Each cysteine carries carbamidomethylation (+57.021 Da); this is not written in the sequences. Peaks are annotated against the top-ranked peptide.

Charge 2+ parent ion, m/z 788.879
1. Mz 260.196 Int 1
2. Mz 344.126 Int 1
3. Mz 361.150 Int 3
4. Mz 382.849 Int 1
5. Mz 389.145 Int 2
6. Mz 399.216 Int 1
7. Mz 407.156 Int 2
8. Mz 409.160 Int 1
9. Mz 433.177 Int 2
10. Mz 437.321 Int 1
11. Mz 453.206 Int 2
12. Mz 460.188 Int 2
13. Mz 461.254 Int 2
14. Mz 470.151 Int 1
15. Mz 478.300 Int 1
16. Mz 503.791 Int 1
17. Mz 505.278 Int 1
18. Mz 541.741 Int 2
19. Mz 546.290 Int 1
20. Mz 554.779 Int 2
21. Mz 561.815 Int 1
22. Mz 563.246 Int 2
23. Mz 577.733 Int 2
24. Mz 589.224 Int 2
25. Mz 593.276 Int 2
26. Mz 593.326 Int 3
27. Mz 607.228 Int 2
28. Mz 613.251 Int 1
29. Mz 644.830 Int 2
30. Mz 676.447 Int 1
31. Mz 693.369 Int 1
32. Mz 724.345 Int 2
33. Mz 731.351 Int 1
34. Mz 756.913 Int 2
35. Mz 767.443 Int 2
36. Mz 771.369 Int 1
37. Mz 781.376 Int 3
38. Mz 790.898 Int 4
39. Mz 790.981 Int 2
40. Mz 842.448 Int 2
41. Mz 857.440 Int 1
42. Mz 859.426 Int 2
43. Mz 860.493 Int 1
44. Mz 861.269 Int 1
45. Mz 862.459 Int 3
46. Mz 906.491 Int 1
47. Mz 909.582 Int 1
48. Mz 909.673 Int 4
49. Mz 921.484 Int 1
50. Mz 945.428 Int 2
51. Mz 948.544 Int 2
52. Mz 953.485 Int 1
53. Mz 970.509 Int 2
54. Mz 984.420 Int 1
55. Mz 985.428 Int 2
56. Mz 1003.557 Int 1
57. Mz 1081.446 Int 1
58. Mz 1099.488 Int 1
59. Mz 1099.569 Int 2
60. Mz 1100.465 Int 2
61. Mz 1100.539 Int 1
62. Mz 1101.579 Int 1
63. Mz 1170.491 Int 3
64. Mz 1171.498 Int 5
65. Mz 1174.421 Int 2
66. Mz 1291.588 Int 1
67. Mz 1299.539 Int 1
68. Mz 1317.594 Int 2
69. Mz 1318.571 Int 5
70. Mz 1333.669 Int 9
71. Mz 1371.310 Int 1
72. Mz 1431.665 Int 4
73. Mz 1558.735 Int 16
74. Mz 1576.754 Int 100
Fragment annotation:
mz,ion
260.20,y2 +LK
478.30,y4 +AF
593.33,y5 +D
857.44,y7 +LE(+21.98)
970.51,y8 +L
1099.57,y9 +E
1333.67,y11 +YA
724.35,y12++ +N
407.16,b3 +ENY
607.23,b5 +AE
984.42,b8 +LLE(+21.98)
1170.49,b10 +DA
953.49,y8-NH3
389.15,b3-H2O
460.19,b4-H2O
589.22,b5-H2O
1081.45,b9-H2O
1299.54,b11-H2O
1576.75,precursor
Proposed peptides: {"ENYAELLEDAFLK + a sodium ion in place of a proton (+21.982 Da) (site open)": "probable, 90%"}
Source protein: Collagen alpha-1(VI) chain (COL6A1, P12109); Position in protein: 791-803; Neutral mass: 1575.743 Da

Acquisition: The material is from Homo sapiens. Protease for the digest: trypsin. Instrument used: timsTOF Pro. Processing: isotope clusters collapsed and converted to charge 1; other peaks left as measured.